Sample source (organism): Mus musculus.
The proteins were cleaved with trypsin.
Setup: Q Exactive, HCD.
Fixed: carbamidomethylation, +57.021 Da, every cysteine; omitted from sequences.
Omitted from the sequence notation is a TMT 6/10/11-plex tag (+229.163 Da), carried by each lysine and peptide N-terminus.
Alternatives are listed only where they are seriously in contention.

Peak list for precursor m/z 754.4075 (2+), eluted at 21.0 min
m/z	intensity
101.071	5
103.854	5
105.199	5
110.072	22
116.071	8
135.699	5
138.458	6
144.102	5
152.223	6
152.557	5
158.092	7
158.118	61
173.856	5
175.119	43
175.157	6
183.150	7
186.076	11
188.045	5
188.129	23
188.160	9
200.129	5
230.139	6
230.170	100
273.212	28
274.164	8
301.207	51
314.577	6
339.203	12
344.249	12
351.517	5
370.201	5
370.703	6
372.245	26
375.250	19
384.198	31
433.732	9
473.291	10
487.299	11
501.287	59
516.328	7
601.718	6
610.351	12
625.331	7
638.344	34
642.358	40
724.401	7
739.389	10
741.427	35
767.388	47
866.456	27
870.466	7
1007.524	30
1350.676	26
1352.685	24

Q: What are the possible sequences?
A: AAEHEVPLQER
Conf.: secure

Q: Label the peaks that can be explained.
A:
y1: 175.119
y5: 642.358
y6: 741.427
y7: 870.466
y8: 1007.524
b1: 301.207
b2: 372.245
b3: 501.287
b4: 638.344
b5: 767.388
b5++: 384.198
b6: 866.456
b6++: 433.732
y1-NH3: 158.092
y5-NH3: 625.331
y6-NH3: 724.401
a1: 273.212
a2: 344.249
a3: 473.291
a4: 610.351
a5: 739.389
PLQ internal: 339.203
immonium Q: 101.071
immonium H: 110.072
whole tag: 230.170

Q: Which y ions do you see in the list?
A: y1, y5, y6, y7 and y8.

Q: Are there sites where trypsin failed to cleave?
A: It has none.

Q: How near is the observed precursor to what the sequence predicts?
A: Calculated m/z 754.4069 implies an error of +0.7 ppm.

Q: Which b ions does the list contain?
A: b1, b2, b3, b4, b5 and b6.